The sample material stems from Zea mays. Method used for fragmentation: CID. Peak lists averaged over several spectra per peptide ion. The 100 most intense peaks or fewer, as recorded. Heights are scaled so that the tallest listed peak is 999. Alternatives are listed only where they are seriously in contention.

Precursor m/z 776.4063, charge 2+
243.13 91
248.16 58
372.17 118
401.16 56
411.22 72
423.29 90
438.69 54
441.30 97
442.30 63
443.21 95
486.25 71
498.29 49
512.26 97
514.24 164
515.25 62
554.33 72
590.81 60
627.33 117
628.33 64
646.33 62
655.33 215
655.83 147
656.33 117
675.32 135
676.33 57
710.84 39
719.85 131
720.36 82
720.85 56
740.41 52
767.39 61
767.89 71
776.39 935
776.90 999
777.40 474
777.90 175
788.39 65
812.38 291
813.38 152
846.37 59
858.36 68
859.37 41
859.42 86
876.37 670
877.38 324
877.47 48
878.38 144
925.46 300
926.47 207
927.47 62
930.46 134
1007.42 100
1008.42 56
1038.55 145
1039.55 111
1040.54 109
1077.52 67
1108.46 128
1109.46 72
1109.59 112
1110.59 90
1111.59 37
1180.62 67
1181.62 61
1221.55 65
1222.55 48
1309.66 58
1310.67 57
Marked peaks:
243.13 b2
248.16 y2
372.17 b3
401.16 internal EEAA
411.22 y3
443.21 b4
486.25 a5
512.26 y4
514.24 b5
515.25 internal LHYT
590.81 y10++
627.33 b6
628.33 b6 isotope
646.33 y11-H2O++
655.33 y11++
655.83 y11++ isotope
656.33 y11++ 2nd isotope
675.32 y5
676.33 y5 isotope
710.84 y12-H2O++
719.85 y12++
720.36 y12++ isotope
720.85 y12++ 2nd isotope
740.41 b7
767.39 p-H2O++
767.89 p-NH3++
776.39 p++
776.90 p++ isotope
777.40 p++ 2nd isotope
777.90 p++ 3rd isotope
812.38 y6
813.38 y6 isotope
877.47 b8
925.46 y7
926.47 y7 isotope
927.47 y7 2nd isotope
1038.55 y8
1039.55 y8 isotope
1040.54 b9
1109.59 y9
1110.59 y9 isotope
1111.59 y9 2nd isotope
1180.62 y10
1181.62 y10 isotope
1309.66 y11
1310.67 y11 isotope
Putative IDs:
1. LEEAAILHYTYTK	99%
PTMs: none; Intensity explained: 73%; Backbone bonds with an ion: 11 of 12; Order not shown by the fragments: T12-K13